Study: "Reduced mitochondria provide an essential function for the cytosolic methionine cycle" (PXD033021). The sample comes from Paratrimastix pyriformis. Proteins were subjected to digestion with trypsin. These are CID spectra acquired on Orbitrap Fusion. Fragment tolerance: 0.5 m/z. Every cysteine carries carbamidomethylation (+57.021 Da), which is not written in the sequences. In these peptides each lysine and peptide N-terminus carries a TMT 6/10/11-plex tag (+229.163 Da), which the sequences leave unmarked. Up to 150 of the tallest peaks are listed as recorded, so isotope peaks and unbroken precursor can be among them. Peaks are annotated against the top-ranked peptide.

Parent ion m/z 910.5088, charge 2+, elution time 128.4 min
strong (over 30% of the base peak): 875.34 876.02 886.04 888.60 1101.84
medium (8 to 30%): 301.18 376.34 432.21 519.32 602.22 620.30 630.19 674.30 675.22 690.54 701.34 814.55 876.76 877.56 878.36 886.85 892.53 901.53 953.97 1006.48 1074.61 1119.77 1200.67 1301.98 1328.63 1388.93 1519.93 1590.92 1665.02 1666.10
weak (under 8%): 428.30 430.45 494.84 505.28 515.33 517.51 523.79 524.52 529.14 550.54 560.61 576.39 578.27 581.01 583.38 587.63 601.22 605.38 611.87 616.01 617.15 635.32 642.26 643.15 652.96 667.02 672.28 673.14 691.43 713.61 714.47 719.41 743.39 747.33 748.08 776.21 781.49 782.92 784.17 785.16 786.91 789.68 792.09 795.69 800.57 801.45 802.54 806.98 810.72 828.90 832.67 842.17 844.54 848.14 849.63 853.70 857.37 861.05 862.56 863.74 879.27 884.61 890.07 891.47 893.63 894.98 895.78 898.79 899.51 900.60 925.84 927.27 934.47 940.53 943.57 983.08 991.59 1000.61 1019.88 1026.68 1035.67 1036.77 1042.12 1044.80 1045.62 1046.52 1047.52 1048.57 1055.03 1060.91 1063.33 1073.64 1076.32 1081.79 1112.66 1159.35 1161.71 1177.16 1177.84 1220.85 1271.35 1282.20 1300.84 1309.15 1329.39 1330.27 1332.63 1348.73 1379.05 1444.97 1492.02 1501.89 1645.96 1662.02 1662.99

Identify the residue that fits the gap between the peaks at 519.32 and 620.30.
Observed 100.98, residue mass 101.05, matched to threonine (T).

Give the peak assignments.
y8 at 814.55, y9 at 943.57, y11 at 1101.84, y12 at 1200.67, y13 at 1301.98, y14 at 1388.93, y15 at 1519.93, b1 at 301.18, b2 at 432.21, b3 at 519.32, b4 at 620.30, b5 at 719.41, b8 at 1006.48, b9 at 1119.77, b12 at 1348.73, b15 at 1645.96, y6-17 at 583.38, y10-18 at 1026.68, y15-18 at 1501.89, b4-18 at 602.22, y7 or b5-18 at 701.34, precursor-18^2+ at 901.53

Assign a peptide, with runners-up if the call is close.
AMSTVGTEITGALLAR (99%)

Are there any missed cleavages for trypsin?
None.

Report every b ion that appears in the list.
b1, b2, b3, b4, b5, b8, b9, b12 and b15.

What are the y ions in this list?
y8, y9, y11, y12, y13, y14 and y15.